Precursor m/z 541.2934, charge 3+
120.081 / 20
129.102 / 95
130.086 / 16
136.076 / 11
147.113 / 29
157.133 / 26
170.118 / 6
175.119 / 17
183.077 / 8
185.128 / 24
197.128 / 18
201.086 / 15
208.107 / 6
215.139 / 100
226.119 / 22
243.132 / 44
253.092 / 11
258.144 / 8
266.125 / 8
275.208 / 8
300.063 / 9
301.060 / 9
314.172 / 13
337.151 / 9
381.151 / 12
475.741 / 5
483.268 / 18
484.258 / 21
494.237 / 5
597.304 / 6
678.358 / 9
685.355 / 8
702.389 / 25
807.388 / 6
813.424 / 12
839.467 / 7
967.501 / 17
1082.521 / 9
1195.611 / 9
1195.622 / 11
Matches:
* IEALLDHQANQNKK (prob. 0.99)
Formula: C69H116N22O23
Monoisotopic mass: 1620.8584 Da
Matched intensity: 73%
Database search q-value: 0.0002
Protein: Adapter protein MecA (mecA, A0A0B6ARY7)
Residues: 105-118
Precursor neutral mass: 1620.858 Da
Fragment matches:
120.081 / 20 "unassigned"
129.102 / 95 "y1-H2O+"
130.086 / 16 "y1-NH3+"
136.076 / 11 "unassigned"
147.113 / 29 "y1+"
157.133 / 26 "AL-CO internal"
170.118 / 6 "unassigned"
175.119 / 17 "unassigned"
183.077 / 8 "EA-H2O internal"
185.128 / 24 "AL internal"
197.128 / 18 "unassigned"
201.086 / 15 "EA internal"
208.107 / 6 "unassigned"
215.139 / 100 "a2+"
226.119 / 22 "unassigned"
243.132 / 44 "b2+"
253.092 / 11 "DH internal"
258.144 / 8 "unassigned"
266.125 / 8 "HQ internal"
275.208 / 8 "y2+"
300.063 / 9 "unassigned"
301.060 / 9 "unassigned"
314.172 / 13 "b3+"
337.151 / 9 "unassigned"
381.151 / 12 "DHQ internal"
475.741 / 5 "y8-NH3++"
483.268 / 18 "unassigned"
484.258 / 21 "y8++"
494.237 / 5 "LDHQ internal"
597.304 / 6 "unassigned"
678.358 / 9 "unassigned"
685.355 / 8 "y6-NH3+"
702.389 / 25 "y6+"
807.388 / 6 "unassigned"
813.424 / 12 "y7-NH3+"
839.467 / 7 "unassigned"
967.501 / 17 "y8+"
1082.521 / 9 "y9+"
1195.611 / 9 "unassigned"
1195.622 / 11 "y10+"

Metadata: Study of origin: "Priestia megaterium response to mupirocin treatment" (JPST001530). Material from Priestia megaterium NBRC 15308 = ATCC 14581 was analysed. The digestion used trypsin. Note that the instrument was Q Exactive.